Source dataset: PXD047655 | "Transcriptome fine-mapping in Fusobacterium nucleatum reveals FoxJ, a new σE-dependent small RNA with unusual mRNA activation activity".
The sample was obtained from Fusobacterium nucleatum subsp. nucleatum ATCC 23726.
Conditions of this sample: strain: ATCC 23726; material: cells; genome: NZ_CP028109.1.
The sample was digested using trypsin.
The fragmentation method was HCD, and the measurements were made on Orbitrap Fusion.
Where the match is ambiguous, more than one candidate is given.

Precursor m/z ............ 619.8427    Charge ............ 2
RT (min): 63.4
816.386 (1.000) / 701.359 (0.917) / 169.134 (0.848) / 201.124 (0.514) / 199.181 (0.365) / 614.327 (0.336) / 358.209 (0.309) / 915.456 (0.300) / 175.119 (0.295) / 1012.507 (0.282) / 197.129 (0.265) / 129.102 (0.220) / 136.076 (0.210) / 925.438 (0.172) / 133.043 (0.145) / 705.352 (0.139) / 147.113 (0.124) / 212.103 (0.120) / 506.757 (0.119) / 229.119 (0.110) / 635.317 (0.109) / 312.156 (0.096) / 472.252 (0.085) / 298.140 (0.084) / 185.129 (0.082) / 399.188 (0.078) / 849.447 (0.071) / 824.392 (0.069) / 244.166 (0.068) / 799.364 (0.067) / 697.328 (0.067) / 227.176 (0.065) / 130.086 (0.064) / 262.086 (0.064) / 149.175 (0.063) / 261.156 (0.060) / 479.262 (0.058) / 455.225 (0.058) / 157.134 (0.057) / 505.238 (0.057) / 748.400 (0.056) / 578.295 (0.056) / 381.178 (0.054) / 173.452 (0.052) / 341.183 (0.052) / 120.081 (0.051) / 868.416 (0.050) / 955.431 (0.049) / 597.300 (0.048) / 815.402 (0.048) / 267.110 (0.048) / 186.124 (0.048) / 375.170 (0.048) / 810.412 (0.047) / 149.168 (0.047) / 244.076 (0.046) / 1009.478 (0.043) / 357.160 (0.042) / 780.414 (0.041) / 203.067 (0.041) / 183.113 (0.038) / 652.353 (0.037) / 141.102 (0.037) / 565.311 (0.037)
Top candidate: IIPVN[Deamidated]SPNIDR, very high, 99%
Calculated monoisotopic mass: 1237.6667 Da
Error: +3.4 ppm
Matched intensity: 63%
Bonds covered: 6 of 10
Protein: Large ribosomal subunit protein bL19 (rplS, Q8RG80)
Location: 74-84
Neutral mass: 1237.671 Da
Ion assignments: 816.39 [y7], 701.36 [y6], 169.13 [internal-PV-CO], 201.12 [internal-ID-CO], 199.18 [a2], 614.33 [y5], 915.46 [y8], 175.12 [y1], 1012.51 [y9], 197.13 [internal-PV], 212.10 [internal-PN], 506.76 [y9(2+)], 229.12 [internal-ID], 312.16 [internal-PVN[Deamidated]], 399.19 [internal-PVN[Deamidated]S], 799.36 [y7-NH3], 227.18 [b2], 597.30 [y5-NH3], 203.07 [internal-N[Deamidated]S]